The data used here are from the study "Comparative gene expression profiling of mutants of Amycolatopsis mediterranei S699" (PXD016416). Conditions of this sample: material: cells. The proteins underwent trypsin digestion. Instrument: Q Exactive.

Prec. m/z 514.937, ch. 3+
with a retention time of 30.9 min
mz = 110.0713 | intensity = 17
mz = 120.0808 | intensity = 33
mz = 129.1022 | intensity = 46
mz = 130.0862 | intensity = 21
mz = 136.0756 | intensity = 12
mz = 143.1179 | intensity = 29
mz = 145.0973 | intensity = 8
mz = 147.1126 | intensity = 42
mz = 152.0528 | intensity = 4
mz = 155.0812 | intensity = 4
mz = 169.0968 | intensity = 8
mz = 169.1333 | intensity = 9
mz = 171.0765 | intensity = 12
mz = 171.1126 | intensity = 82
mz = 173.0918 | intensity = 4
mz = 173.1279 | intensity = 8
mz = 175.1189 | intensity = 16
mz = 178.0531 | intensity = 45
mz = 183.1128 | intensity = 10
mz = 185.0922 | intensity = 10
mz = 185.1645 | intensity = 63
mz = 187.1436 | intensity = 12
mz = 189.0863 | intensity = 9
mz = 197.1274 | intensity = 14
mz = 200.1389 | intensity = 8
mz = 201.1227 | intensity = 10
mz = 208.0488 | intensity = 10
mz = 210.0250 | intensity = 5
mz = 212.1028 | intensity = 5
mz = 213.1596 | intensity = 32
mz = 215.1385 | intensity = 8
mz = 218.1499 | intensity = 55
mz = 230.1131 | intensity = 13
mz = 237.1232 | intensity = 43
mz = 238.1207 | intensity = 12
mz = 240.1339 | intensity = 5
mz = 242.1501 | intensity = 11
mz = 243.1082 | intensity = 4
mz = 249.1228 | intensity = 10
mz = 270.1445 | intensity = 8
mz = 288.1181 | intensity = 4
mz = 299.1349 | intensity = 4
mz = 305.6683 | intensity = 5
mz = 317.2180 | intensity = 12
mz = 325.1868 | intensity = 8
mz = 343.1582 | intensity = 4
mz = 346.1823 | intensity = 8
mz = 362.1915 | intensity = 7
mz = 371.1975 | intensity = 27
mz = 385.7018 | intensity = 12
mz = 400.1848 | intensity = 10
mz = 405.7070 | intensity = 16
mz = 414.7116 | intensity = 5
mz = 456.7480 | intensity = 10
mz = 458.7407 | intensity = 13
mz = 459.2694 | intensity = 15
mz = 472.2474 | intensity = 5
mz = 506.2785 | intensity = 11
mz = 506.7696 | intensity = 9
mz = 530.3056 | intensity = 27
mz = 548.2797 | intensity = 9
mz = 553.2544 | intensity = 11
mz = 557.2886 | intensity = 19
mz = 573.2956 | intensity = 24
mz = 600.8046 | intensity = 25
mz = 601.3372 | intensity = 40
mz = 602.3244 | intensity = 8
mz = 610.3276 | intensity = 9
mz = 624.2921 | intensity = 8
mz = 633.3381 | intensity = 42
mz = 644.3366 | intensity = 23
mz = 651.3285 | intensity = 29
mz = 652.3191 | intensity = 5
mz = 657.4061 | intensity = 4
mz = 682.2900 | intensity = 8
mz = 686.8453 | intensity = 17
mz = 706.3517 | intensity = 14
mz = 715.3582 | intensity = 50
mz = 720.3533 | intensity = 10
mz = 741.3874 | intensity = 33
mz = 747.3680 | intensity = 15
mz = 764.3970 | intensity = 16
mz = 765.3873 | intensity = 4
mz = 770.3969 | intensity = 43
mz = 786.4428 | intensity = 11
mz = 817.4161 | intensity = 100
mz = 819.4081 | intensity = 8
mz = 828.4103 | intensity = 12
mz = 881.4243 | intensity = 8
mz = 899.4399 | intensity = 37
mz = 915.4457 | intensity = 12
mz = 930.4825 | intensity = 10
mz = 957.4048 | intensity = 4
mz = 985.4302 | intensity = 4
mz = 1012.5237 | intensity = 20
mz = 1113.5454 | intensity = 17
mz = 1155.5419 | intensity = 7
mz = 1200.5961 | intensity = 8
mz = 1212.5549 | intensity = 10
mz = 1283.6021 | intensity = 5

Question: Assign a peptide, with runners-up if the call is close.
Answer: LGATSTIEHGC(+57.02)VVAK, probability 0.99

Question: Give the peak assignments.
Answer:
mz,ion
110.0713,imm H
129.1022,y1-H2O
130.0862,y1-NH3
143.1179,a2
147.1126,y1
171.1126,b2
200.1389,y2-H2O
201.1227,y2-NH3
212.1028,internal GAT-H2O
218.1499,y2
230.1131,internal GAT
242.1501,b3
317.2180,y3
325.1868,b4-H2O
385.7018,y7²⁺
506.7696,y9²⁺
548.2797,y10-H2O²⁺
557.2886,y10²⁺
600.8046,y11²⁺
633.3381,y6
651.3285,y12²⁺
686.8453,y13²⁺
706.3517,y14-H2O²⁺
715.3582,y14²⁺
770.3969,y7
881.4243,y8-H2O
899.4399,y8
1012.5237,y9
1200.5961,y11
Likely interfering peptide: VLTDAAINGR (2+), giving y1 175.1189, b2 213.1596, y3 346.1823, y4 459.2694, y5 530.3056, y6 601.3372, y8 817.4161